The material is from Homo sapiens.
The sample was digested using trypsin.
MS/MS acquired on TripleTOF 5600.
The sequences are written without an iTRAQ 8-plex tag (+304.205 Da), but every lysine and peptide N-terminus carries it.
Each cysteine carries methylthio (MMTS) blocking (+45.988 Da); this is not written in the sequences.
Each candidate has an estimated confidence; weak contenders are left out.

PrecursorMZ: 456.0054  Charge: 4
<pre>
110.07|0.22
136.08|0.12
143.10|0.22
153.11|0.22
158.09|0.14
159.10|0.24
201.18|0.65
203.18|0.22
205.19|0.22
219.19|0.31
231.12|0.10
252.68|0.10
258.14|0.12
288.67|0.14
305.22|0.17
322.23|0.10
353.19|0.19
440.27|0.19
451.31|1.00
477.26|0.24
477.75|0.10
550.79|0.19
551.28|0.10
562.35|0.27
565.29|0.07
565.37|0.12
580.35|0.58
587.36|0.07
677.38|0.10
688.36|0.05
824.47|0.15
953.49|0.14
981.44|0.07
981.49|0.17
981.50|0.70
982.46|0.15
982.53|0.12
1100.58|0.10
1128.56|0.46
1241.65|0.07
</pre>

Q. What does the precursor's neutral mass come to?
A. 1819.992 Da, obtained as 4 × (m/z − 1.00728).

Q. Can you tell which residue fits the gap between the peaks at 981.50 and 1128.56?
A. Taking the difference yields 147.06, in agreement with phenylalanine (F), residue mass 147.07.

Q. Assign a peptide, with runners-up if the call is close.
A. RDEFEFLEK
Match probability: 99%

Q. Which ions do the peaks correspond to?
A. 451.31 -> y1, 981.50 -> b5, 580.35 -> y2, 1128.56 -> b6, 562.35 -> y2-H2O, 353.19 -> b3²⁺, 288.67 -> b2²⁺, 677.38 -> a3, 1241.65 -> b7, 688.36 -> b3-NH3

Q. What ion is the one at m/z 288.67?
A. The ion at m/z 288.67 is b2²⁺, corresponding to the first 2 residues (RD), charge 2+.

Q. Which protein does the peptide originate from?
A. E3 ubiquitin/ISG15 ligase TRIM25 (TRIM25, Q14258), residues 302 to 310.